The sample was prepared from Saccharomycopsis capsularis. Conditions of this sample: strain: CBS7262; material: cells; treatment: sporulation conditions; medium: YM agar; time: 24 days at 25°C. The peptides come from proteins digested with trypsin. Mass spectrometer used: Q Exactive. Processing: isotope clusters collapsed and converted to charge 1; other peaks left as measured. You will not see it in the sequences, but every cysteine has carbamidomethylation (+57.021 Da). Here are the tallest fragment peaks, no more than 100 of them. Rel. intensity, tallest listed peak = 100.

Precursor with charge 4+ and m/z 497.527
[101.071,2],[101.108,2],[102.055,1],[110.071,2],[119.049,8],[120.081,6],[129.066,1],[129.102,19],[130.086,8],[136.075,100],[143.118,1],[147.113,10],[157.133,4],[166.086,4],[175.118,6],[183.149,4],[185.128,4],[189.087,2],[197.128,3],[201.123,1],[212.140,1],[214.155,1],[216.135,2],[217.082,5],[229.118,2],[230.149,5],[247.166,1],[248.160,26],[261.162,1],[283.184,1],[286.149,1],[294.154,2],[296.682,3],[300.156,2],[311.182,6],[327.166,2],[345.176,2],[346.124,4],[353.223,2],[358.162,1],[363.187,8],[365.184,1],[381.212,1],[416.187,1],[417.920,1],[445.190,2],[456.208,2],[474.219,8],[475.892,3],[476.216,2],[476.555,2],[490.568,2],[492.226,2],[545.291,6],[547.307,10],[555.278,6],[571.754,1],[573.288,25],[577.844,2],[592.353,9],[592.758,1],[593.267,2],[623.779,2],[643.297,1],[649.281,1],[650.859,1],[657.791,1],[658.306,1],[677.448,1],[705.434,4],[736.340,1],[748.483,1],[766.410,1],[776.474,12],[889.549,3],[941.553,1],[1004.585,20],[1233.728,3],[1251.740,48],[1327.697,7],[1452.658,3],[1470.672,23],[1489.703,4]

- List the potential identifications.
  * KSEEVYPGRPLAIALDTK 0.99

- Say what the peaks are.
  m/z 136.075: imm Y
m/z 1251.740: y12+
m/z 248.160: y2+
m/z 573.288: b5+
m/z 129.102: y1-H2O+
m/z 147.113: y1+
m/z 547.307: y5+
m/z 592.353: internal-PGRPLA
m/z 130.086: y1-NH3+
m/z 363.187: y3+
m/z 474.219: b4+
m/z 1327.697: b12+
m/z 311.182: internal-PGR
m/z 545.291: a5+
m/z 555.278: b5-H2O+
m/z 217.082: internal-SE
m/z 230.149: y2-H2O+
m/z 346.124: internal-SEE
m/z 157.133: internal-LA-CO
m/z 185.128: internal-LA
m/z 1233.728: y12-H2O+
m/z 345.176: b3+
m/z 445.190: internal-SEEV
m/z 327.166: b3-H2O+
m/z 216.135: b2+
m/z 577.844: y11++
m/z 189.087: internal-SE-CO
m/z 101.108: a1+
m/z 456.208: b4-H2O+
m/z 229.118: internal-EV
m/z 300.156: internal-ALD
m/z 358.162: internal-EEV
m/z 417.920: y12+++
m/z 102.055: imm E
m/z 201.123: internal-EV-CO

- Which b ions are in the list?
  b2, b3, b4, b5 and b12.